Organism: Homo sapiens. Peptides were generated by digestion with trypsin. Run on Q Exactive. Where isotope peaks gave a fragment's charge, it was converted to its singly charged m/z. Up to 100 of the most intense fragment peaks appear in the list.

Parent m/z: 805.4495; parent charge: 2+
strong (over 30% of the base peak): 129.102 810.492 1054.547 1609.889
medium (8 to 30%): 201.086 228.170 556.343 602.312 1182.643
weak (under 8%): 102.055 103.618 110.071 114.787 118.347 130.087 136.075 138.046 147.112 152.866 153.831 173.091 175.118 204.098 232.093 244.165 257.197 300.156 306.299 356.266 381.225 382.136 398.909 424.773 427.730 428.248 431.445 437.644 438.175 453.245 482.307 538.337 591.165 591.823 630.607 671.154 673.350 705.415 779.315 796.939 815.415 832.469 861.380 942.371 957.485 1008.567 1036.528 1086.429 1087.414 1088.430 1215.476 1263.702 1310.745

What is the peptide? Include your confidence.
AEVKKPAAAAAPGTAEK
Confidence: 99%
Could also be: none

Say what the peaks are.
{"y1": 147.112, "y6": 602.312, "y7": 673.350, "y9": 815.415, "y11": 957.485, "y12": 1054.547, "y13": 1182.643, "y13 2+": 591.823, "y14": 1310.745, "y15 2+": 705.415, "b2": 201.086, "b3": 300.156, "b4": 428.248, "b5": 556.343, "b11": 1008.567, "b14": 1263.702, "y1-H2O": 129.102, "y1-NH3": 130.087, "y12-H2O": 1036.528, "b5-H2O": 538.337, "a2": 173.091, "precursor-NH3 2+": 796.939, "precursor": 1609.889, "int(VK)": 228.170, "int(KK)": 257.197, "int(VKK)": 356.266, "int(PAAAAA)": 453.245, "imm. E": 102.055}

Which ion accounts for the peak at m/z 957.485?
You are looking at y11 at m/z 957.485, which corresponds to the last 11 residues (AAAAAPGTAEK), charge 1+.

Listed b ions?
b2, b3, b4, b5, b11 and b14.

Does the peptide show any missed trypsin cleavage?
1 (after K4).